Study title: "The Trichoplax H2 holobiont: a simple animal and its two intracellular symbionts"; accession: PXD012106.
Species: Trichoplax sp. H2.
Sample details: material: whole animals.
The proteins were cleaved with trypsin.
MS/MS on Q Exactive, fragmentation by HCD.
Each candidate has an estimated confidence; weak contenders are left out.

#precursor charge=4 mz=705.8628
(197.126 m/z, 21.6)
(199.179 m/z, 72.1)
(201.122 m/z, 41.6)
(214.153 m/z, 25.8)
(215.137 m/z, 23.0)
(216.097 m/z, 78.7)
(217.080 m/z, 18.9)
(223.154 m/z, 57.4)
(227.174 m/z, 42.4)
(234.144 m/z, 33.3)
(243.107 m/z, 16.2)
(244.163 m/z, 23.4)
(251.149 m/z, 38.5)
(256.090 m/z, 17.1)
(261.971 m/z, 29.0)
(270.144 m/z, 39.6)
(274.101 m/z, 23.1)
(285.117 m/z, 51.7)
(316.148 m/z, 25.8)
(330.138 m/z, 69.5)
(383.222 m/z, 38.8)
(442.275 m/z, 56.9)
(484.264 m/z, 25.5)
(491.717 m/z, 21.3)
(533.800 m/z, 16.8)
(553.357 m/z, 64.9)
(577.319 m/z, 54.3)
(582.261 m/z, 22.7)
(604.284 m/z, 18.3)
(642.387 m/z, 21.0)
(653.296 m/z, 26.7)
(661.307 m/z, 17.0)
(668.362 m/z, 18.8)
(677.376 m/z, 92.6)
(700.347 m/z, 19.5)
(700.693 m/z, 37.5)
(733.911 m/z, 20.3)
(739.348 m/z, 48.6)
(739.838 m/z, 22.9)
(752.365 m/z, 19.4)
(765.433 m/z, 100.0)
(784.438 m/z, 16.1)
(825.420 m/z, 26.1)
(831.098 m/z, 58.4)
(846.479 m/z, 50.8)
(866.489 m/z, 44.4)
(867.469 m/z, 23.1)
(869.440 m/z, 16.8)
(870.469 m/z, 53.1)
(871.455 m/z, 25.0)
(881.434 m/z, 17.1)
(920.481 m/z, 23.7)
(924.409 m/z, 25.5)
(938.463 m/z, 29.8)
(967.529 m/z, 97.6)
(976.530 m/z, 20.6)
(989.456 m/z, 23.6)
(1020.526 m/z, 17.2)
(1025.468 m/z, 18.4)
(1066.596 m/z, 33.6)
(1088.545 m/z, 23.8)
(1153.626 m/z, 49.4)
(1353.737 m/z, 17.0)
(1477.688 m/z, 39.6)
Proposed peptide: SGANPAFHEAVGDTISLSVTTPDHLRK
How sure: very strong
Modified residues: none; Molecular formula: C122H194N36O41; Mass error: +0.7 ppm; Explained intensity: 58%; Backbone bonds with an ion: 14 of 26; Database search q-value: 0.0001; Source protein: Angiotensin-converting enzyme (TRIADDRAFT_37492, B3RUA8); Measured neutral mass: 2819.422 Da; Residues the ladder does not order: S1-A3, P5-F7, H8-A10, G12-D13, S16-L17, P22-D23, H24-K27
Ions assigned: internal-TI-H2O = 197.13 | internal-IS = 201.12 | internal-TI = 215.14 | b3 = 216.10 | internal-DT = 217.08 | internal-HL-CO = 223.15 | internal-GAN = 243.11 | internal-HL = 251.15 | internal-GDT-H2O = 256.09 | internal-GDT = 274.10 | b4 = 330.14 | y6²⁺ = 383.22 | y8²⁺ = 484.26 | b10²⁺ = 491.72 | y9²⁺ = 533.80 | y4 = 553.36 | y10²⁺ = 577.32 | internal-PAFHE = 582.26 | internal-PAFHEA = 653.30 | y12-H2O²⁺ = 668.36 | y12²⁺ = 677.38 | y13²⁺ = 733.91 | y6 = 765.43 | y14²⁺ = 784.44 | y23³⁺ = 831.10 | y7 = 866.49 | y16²⁺ = 870.47 | y8 = 967.53 | y9 = 1066.60 | y20²⁺ = 1088.55 | y10 = 1153.63 | y12 = 1353.74